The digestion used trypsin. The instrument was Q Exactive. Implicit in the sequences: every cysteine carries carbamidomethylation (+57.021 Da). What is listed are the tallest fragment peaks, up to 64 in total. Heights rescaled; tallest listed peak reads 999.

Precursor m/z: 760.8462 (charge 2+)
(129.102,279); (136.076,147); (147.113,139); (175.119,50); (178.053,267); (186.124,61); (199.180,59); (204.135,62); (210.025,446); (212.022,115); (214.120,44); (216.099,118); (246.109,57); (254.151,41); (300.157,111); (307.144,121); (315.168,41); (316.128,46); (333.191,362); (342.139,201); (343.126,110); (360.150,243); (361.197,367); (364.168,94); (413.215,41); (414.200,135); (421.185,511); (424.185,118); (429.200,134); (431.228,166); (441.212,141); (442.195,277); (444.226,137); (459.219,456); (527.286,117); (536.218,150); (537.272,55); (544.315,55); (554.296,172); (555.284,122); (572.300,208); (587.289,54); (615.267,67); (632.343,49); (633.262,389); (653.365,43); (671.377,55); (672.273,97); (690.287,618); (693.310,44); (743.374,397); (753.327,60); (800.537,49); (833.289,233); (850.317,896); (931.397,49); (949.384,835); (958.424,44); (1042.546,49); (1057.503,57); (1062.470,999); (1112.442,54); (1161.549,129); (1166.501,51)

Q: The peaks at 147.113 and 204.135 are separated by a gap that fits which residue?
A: Difference 57.022, in line with glycine (G) (residue mass 57.021).

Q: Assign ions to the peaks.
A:
m/z 147.11: y1 +K
m/z 204.14: y2 +G
m/z 364.17: y3 +C
m/z 421.19: y4 +G
m/z 536.22: y5 +N[Deamidated]
m/z 633.26: y6 +P
m/z 690.29: y7 +G
m/z 850.32: y8 +C
m/z 949.38: y9 +V
m/z 1062.47: y10 +L
m/z 1161.55: y11 +V
m/z 246.11: b3 +SGT
m/z 360.15: b4 +N
m/z 459.22: b5 +V
m/z 572.30: b6 +L
m/z 671.38: b7 +V
m/z 129.10: y1-18
m/z 186.12: y2-18
m/z 833.29: y8-17
m/z 342.14: b4-18
m/z 343.13: b4-17
m/z 441.21: b5-18
m/z 442.20: b5-17
m/z 554.30: b6-18
m/z 555.28: b6-17
m/z 653.37: b7-18
m/z 431.23: a5
m/z 214.12: NV internal
m/z 216.10: TN internal
m/z 315.17: TNV internal

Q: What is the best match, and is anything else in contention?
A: SGTNVLVCGPN[Deamidated]GCGK (confidence 0.99)

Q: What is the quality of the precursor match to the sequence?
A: Theory gives m/z 760.8452; the error is then +1.3 ppm.